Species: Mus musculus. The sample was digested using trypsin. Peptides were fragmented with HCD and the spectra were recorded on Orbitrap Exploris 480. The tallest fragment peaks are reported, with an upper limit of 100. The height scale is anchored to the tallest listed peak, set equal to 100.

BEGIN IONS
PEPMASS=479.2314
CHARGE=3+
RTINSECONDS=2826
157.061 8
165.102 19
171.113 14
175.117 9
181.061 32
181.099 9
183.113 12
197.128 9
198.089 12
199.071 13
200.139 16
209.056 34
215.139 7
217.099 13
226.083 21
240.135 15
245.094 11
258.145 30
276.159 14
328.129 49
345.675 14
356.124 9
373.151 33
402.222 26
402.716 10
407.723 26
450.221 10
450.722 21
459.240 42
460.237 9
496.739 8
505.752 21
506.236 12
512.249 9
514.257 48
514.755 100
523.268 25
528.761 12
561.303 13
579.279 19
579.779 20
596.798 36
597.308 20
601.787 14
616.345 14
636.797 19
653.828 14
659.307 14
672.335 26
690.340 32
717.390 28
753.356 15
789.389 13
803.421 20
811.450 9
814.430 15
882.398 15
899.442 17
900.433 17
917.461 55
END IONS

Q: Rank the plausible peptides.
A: ENFQNLEREEK
P(correct): 0.99

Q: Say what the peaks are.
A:
mz,ion
226.083,b2-H2O
258.145,y2-H2O
276.159,y2
345.675,y5 2+
373.151,b3-H2O
402.222,y6 2+
450.722,y7-NH3 2+
459.240,y7 2+
514.257,y8-H2O 2+
514.755,y8-NH3 2+
523.268,y8 2+
561.303,y4
596.798,y9 2+
653.828,y10 2+
672.335,y5-H2O
690.340,y5
803.421,y6
899.442,y7-H2O
900.433,y7-NH3
917.461,y7

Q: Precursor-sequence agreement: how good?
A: Theory gives m/z 479.2319; the error is then -1.1 ppm.